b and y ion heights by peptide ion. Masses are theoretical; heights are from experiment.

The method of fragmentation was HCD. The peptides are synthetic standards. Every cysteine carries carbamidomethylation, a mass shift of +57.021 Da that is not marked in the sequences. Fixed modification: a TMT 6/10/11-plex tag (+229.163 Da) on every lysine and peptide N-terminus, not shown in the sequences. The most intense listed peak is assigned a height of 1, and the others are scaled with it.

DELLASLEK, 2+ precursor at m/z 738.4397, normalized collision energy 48
345.197 -> 0.600 b1, 376.276 -> 0.290 y1, 474.240 -> 1.000 b2, 505.318 -> 0.130 y2, 587.324 -> 0.550 b3
618.402 -> 0.060 y3, 700.408 -> 0.320 b4, 705.434 -> 0.080 y4, 771.445 -> 0.170 b5, 776.472 -> 0.080 y5
858.477 -> 0.090 b6, 889.556 -> 0.030 y6

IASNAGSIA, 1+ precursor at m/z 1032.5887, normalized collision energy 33
203.139 -> 0.010 y2, 343.254 -> 1.000 b1, 414.291 -> 0.880 b2, 418.230 -> 0.010 y5, 501.323 -> 0.530 b3
615.366 -> 0.860 b4, 686.403 -> 0.650 b5, 690.342 -> 0.020 y8, 743.425 -> 0.480 b6, 830.457 -> 0.940 b7
943.541 -> 0.390 b8

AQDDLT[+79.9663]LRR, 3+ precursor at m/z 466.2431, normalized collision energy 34
166.114 -> 0.050 y2++, 175.119 -> 0.290 y1, 222.656 -> 0.180 y3++, 301.207 -> 0.090 b1, 331.220 -> 0.020 y2
429.266 -> 0.130 b2, 444.304 -> 0.050 y3, 544.293 -> 0.480 b3, 659.320 -> 1.000 b4, 772.404 -> 0.030 b5

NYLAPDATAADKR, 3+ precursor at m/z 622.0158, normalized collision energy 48
175.119 -> 0.370 y1, 266.692 -> 0.500 y2++, 324.206 -> 0.010 y3++, 344.213 -> 1.000 b1, 395.243 -> 0.010 y5++
445.766 -> 0.020 y6++, 481.285 -> 0.090 y7++, 507.276 -> 0.850 b2, 532.377 -> 0.350 y2, 620.361 -> 0.440 b3
622.843 -> 0.010 y10++, 647.404 -> 0.020 y3, 691.398 -> 0.230 b4, 718.441 -> 0.010 y4, 789.478 -> 0.020 y5
890.526 -> 0.010 y6, 903.477 -> 0.050 b6, 961.563 -> 0.040 y7, 1076.590 -> 0.010 y8, 1173.642 -> 0.030 y9

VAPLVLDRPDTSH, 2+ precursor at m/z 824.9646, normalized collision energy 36
156.077 -> 0.494 y1, 243.109 -> 0.099 y2, 329.239 -> 1.000 b1, 344.156 -> 0.037 y3, 400.276 -> 0.876 b2
497.328 -> 0.049 b3, 547.350 -> 0.136 b8++, 556.236 -> 0.123 y5, 610.413 -> 0.210 b4, 653.390 -> 0.654 b10++
660.849 -> 0.037 y12++, 703.914 -> 0.037 b11++, 709.481 -> 0.185 b5, 712.337 -> 0.370 y6, 747.430 -> 0.111 b12++
822.565 -> 0.111 b6, 827.364 -> 0.062 y7, 937.592 -> 0.173 b7, 940.448 -> 0.062 y8, 1039.517 -> 0.086 y9
1249.654 -> 0.519 y11, 1320.691 -> 0.271 y12

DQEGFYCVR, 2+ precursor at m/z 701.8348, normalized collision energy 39
175.119 -> 0.898 y1, 274.187 -> 0.143 y2, 345.197 -> 0.796 b1, 434.218 -> 0.102 y3, 473.256 -> 0.286 b2
597.281 -> 0.143 y4, 602.298 -> 0.347 b3, 659.320 -> 0.735 b4, 744.350 -> 0.061 y5, 801.371 -> 0.531 y6
806.388 -> 1.000 b5, 930.414 -> 0.102 y7, 969.452 -> 0.408 b6, 1058.472 -> 0.571 y8, 1129.482 -> 0.143 b7
1228.551 -> 0.122 b8

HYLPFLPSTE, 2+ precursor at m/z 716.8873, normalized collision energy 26
249.108 -> 0.090 y2, 367.229 -> 0.030 b1, 433.193 -> 0.530 y4, 444.252 -> 0.110 b5++, 500.795 -> 0.090 b6++
530.292 -> 0.040 b2, 546.277 -> 0.050 y5, 592.837 -> 0.030 b8++, 643.377 -> 0.300 b3, 790.398 -> 0.060 y7
887.498 -> 0.210 b5, 1000.582 -> 1.000 b6, 1184.667 -> 0.030 b8

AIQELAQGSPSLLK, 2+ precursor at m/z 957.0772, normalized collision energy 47
301.207 -> 1.000 b1, 376.276 -> 0.370 y1, 414.291 -> 0.480 b2, 489.360 -> 0.150 y2, 542.350 -> 0.450 b3
602.444 -> 0.050 y3, 671.393 -> 0.510 b4, 689.476 -> 0.030 y4, 784.477 -> 0.190 b5, 786.529 -> 0.100 y5
855.514 -> 0.080 b6, 873.561 -> 0.030 y6, 930.582 -> 0.010 y7, 983.572 -> 0.020 b7, 1040.594 -> 0.010 b8

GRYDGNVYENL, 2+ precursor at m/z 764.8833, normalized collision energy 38
132.102 -> 0.115 y1, 246.145 -> 0.308 y2, 287.192 -> 0.038 b1, 375.187 -> 0.026 y3, 389.706 -> 0.077 b5++
443.293 -> 0.103 b2, 446.727 -> 0.910 b6++, 496.262 -> 0.795 b7++, 538.251 -> 0.026 y4, 577.793 -> 0.782 b8++
606.356 -> 0.038 b3, 642.315 -> 1.000 b9++, 699.336 -> 0.462 b10++, 721.383 -> 0.423 b4, 778.405 -> 0.038 b5
892.447 -> 0.346 b6, 991.516 -> 0.218 b7, 1154.579 -> 0.115 b8, 1283.622 -> 0.090 b9